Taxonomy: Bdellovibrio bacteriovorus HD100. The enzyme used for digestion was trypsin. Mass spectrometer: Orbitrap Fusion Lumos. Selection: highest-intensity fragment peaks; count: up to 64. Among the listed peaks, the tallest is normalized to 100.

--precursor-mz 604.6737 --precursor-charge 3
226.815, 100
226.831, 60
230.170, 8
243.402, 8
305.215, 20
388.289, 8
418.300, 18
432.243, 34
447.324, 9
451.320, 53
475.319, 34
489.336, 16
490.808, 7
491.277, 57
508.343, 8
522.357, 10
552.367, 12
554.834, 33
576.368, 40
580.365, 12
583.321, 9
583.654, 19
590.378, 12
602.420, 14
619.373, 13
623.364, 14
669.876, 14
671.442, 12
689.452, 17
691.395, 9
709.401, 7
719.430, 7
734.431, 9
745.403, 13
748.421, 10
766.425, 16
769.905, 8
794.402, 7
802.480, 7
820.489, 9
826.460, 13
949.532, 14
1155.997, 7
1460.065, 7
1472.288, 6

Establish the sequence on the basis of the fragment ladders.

The precursor's neutral mass is 1810.999 Da, given m/z 604.6737 and charge 3+.

The y series is read from the C-terminus and starts from water plus a proton (19.018):
y1 451.320: +432.302 = K(+304.21)
y2 580.365: +129.045 = E
y3 709.401: +129.036 = E
y4 766.425: +57.024 = G
Last y -> MH+ (whole peptide): 1045.58 = residues not identified by this step

b series from the N-terminal end, starting value H+ (1.007):
b1 418.300: +417.293 = L/I with the terminal +304.21
b2 489.336: +71.036 = A
b3 602.420: +113.084 = L/I
b4 689.452: +87.032 = S
b5 820.489: +131.037 = M
b6 949.532: +129.043 = E

b 949.532 plus y 766.425 differs from the neutral mass plus two protons by 97.06 = P

The spectrum is assigned to (tmtpro)-LAISMEPGEEK(tmtpro), calculated mass 1811.000 Da. The masses do not tell L from I, so that choice is not read from the ladders.

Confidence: high
Fragment matches: 451.32 y1+, 580.37 y2+, 709.40 y3+, 766.43 y4+, 432.24 y5++, 418.30 b1+, 489.34 b2+, 602.42 b3+, 689.45 b4+, 820.49 b5+, 949.53 b6+, 691.40 y3-H2O+, 748.42 y4-H2O+, 671.44 b4-H2O+, 802.48 b5-H2O+, 305.22 intact tag